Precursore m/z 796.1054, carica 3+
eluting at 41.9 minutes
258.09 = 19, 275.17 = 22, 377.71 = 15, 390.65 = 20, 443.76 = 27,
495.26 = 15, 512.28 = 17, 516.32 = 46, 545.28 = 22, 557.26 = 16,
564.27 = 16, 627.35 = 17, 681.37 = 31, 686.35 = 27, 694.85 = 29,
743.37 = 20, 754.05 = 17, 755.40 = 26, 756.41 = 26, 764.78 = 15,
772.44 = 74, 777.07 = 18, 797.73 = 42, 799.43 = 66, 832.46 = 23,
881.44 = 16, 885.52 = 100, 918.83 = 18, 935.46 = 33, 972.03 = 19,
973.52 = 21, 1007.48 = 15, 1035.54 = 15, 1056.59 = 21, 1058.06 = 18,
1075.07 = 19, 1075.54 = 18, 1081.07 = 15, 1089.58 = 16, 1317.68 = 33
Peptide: LLKFDQSPSATEALLQQAVAAGK (0.90)
Modified residues: none
Precursor mass error: +1.7 ppm
Explained intensity: 48%
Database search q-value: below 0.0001
Protein: TonB-dependent outer membrane receptor (CCNA_01034, A0A0H3C8G9)
Taxon: Caulobacter vibrioides
Observed mass: 2385.294 Da
Residues whose order the peaks leave open: L1-S7, P8-E12, A18-A20, A21-K23
Labelled peaks:
258.09 = 19 unknown, 275.17 = 22 y3, 377.71 = 15 unknown, 390.65 = 20 unknown, 443.76 = 27 unknown,
495.26 = 15 unknown, 512.28 = 17 unknown, 516.32 = 46 y6, 545.28 = 22 unknown, 557.26 = 16 PSATEA internal,
564.27 = 16 unknown, 627.35 = 17 y7-NH3, 681.37 = 31 unknown, 686.35 = 27 b13-NH3^2, 694.85 = 29 b13^2,
743.37 = 20 unknown, 754.05 = 17 unknown, 755.40 = 26 y8-NH3, 756.41 = 26 unknown, 764.78 = 15 unknown,
772.44 = 74 y8, 777.07 = 18 unknown, 797.73 = 42 unknown, 799.43 = 66 b15-NH3^2, 832.46 = 23 b7,
881.44 = 16 unknown, 885.52 = 100 y9, 918.83 = 18 unknown, 935.46 = 33 unknown, 972.03 = 19 unknown,
973.52 = 21 unknown, 1007.48 = 15 unknown, 1035.54 = 15 unknown, 1056.59 = 21 b20^2, 1058.06 = 18 unknown,
1075.07 = 19 unknown, 1075.54 = 18 unknown, 1081.07 = 15 unknown, 1089.58 = 16 unknown, 1317.68 = 33 b12

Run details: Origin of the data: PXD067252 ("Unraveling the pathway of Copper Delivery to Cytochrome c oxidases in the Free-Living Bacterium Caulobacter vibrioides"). The analysed material came from Caulobacter vibrioides NA1000. Sample conditions: strain: NA1000; material: whole cells. Proteins were cut into peptides with trypsin. Tandem mass spectra were obtained on timsTOF Pro.